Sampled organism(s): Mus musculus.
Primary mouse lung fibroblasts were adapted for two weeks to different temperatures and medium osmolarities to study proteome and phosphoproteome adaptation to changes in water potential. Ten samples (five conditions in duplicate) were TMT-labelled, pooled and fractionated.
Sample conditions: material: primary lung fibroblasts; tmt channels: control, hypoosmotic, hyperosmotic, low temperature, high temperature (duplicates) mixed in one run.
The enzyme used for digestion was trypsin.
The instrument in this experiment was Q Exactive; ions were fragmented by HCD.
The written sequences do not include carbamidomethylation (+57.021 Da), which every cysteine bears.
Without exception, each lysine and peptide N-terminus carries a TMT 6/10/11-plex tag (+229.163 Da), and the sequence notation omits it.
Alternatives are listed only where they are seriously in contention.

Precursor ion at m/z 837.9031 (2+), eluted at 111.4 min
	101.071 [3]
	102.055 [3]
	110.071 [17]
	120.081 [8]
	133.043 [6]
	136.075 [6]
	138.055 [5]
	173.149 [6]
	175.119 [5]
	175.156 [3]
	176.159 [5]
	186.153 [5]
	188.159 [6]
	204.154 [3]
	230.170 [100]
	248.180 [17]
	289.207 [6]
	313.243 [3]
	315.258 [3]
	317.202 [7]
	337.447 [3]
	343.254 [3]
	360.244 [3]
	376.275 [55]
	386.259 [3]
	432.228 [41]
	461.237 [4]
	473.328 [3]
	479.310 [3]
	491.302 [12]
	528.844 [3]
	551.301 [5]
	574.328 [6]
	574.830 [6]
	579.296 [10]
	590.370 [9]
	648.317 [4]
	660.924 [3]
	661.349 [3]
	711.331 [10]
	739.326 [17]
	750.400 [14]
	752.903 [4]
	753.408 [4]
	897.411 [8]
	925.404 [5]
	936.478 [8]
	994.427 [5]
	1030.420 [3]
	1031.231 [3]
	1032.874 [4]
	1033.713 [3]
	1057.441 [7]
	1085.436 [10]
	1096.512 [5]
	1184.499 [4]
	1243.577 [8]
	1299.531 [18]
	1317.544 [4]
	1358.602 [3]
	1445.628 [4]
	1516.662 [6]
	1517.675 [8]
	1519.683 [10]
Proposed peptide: SDFCWCVDK (0.99)
Modified residues: only the fixed ones | Elemental formula: C68[13C]8H113N15[15N]2O21S2 | Cleavages seen: 8 of 8 | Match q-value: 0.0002 | Order not fixed by the main ion series: none
Fragment ions: 120.081 is imm F; 133.043 is imm C(cam); 230.170 is cleaved tag; 289.207 is a1; 317.202 is b1; 376.275 is y1; 432.228 is b2; 491.302 is y2; 551.301 is a3; 579.296 is b3; 590.370 is y3; 711.331 is a4; 739.326 is b4; 750.400 is y4; 897.411 is a5; 925.404 is b5; 936.478 is y5; 1057.441 is a6; 1085.436 is b6; 1096.512 is y6; 1184.499 is b7; 1243.577 is y7; 1299.531 is b8; 1358.602 is y8